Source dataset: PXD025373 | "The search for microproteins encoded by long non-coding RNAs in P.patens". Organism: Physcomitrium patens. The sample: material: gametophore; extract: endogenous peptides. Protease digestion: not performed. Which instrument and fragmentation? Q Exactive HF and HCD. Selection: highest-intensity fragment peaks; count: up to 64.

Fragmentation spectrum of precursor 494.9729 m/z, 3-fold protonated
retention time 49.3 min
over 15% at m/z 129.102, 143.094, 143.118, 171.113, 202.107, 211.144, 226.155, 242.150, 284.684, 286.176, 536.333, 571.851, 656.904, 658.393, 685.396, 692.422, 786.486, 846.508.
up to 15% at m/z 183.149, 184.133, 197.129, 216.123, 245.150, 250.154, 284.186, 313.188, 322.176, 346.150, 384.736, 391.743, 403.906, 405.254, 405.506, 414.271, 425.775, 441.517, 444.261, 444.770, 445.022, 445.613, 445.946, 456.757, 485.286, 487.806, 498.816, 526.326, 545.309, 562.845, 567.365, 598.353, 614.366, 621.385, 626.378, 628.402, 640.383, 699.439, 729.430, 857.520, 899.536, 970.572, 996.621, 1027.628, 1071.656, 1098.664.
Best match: VAAVAPKFATLKPLG (99%)
Theoretical neutral mass: 1481.8970 Da
Precursor mass error: -0.1 ppm
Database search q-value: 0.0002
Species: Physcomitrium patens
Precursor neutral mass: 1481.897 Da
Order taken from the database: T10-L11, P13-G15
Assigned peaks: y3 286.176; b2 171.113; a2 143.118; b3 242.150; y13++ 656.904; y10++ 536.333; y14++ 692.422; y11++ 571.851; int. PKFATL 658.393; int. PL 211.144; int. PK 226.155; y8 846.508; y10 1071.656; y4 414.271; int. PL-CO 183.149; y12++ 621.385; int. AAVA 313.188; y7 699.439; int. APKF 444.261; y6 628.402; int. PKFAT 545.309; y9++ 487.806; y11-H2O++ 562.845